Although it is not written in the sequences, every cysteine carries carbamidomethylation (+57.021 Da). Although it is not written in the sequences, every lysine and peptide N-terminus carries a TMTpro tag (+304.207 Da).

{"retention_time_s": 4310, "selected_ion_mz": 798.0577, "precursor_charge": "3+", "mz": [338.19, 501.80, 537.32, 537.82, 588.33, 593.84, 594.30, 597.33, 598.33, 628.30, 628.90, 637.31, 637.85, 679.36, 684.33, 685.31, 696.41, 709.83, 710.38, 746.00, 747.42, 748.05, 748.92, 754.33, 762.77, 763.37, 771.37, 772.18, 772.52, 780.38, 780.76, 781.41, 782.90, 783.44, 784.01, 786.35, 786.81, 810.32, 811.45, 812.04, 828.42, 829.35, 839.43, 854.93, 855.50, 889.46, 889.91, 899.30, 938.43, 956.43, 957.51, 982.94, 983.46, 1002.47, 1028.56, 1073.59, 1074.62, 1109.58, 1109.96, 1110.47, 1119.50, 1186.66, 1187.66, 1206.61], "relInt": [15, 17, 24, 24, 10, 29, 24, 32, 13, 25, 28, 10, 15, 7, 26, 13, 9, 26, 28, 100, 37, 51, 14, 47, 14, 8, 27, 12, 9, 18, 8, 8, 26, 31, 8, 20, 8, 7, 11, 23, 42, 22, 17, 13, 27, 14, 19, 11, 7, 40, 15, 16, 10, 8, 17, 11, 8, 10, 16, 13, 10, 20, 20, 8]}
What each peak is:
338.19: y2
597.33: y4
684.33: y5
771.37: y6
828.42: y7
899.30: y8
956.43: y9
1119.50: y10
1206.61: y11
839.43: b5
1002.47: b6
1073.59: b7
1186.66: b8
637.31: b9++
747.42: b11++
782.90: b12++
854.93: b14++
1109.58: b18++
754.33: y6-NH3
810.32: y7-H2O
938.43: y9-H2O
889.46: b15-H2O++
598.33: y4 isotope
685.31: y5 isotope
772.18: y6 isotope
829.35: y7 isotope
957.51: y9 isotope
1074.62: b7 isotope
Leading candidate: YNGTVYAISYGAGSSCVYR
ID confidence: 99%
Not ruled out: nothing close
Mods: only the fixed ones
Formula: C100[13C]7H159N25[15N]2O33S
Calculated monoisotopic mass: 2391.1490 Da
Matched intensity: 42%
Cleavages seen: 13 of 18
Protein match: Secreted protein (KY5_2425, A0A291Q7H0)
Precursor neutral mass: 2391.151 Da
Residues whose order the peaks leave open: Y1-V5, C16-V17

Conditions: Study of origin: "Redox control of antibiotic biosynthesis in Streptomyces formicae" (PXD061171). Sample species: Streptomyces formicae. Recorded for this sample: material: whole-cell biomass; medium: SFM agar; time: 5 days growth. Digestion: trypsin. MS/MS on Orbitrap Eclipse, fragmentation by CID. Fragment masses are of low resolution, good to about 0.5 m/z.